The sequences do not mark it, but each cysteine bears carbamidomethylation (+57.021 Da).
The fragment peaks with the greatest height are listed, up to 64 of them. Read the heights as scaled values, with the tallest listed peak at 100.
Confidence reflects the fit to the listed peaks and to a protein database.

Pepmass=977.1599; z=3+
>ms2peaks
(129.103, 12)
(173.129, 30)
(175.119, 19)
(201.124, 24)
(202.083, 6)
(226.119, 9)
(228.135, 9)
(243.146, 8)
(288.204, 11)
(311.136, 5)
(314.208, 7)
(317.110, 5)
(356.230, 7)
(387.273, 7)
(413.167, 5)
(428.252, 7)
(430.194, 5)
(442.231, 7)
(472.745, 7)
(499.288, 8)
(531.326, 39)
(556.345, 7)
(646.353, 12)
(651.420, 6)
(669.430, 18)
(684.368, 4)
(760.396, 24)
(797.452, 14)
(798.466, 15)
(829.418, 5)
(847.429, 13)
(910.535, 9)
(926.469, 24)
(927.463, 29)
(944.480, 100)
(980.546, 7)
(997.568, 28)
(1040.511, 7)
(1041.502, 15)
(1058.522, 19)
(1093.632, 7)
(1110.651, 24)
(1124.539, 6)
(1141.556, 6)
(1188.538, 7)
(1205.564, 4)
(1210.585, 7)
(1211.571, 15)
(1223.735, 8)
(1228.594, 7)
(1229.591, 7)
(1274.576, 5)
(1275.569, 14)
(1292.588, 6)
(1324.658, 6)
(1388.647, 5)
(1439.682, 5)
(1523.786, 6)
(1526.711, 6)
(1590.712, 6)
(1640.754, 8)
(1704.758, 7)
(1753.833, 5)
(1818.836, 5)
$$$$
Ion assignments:
173.129	a2
175.119	y1
201.124	b2
202.083	internal SN
228.135	internal LN
243.146	internal NK
288.204	y2
314.208	b3
317.110	internal SND
356.230	internal LNK
387.273	y3
428.252	b4
442.231	internal IEQA
472.745	y9++
499.288	b9++
531.326	y5
556.345	b5
646.353	y6
651.420	b6-H2O
669.430	b6
760.396	y7
798.466	b7
829.418	y8-H2O
847.429	y8
926.469	y9-H2O
927.463	y9-NH3
944.480	y9
980.546	b9-NH3
997.568	b9
1040.511	y10-H2O
1041.502	y10-NH3
1058.522	y10
1093.632	b10-NH3
1110.651	b10
1223.735	b11
1228.594	b23++
1523.786	b14-NH3
Best hit: SILNKIEQAILN[+0.9840]SDLSMNPSNDGSVIR
Certainty: 0.65
Close rivals: SILNKIEQAILNSDLSMNPSNDGSVIR with an M+1 precursor (0.25)
Measured neutral mass: 2928.458 Da

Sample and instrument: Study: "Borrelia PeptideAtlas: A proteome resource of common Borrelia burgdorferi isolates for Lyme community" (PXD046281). The sample was sourced from Borreliella burgdorferi.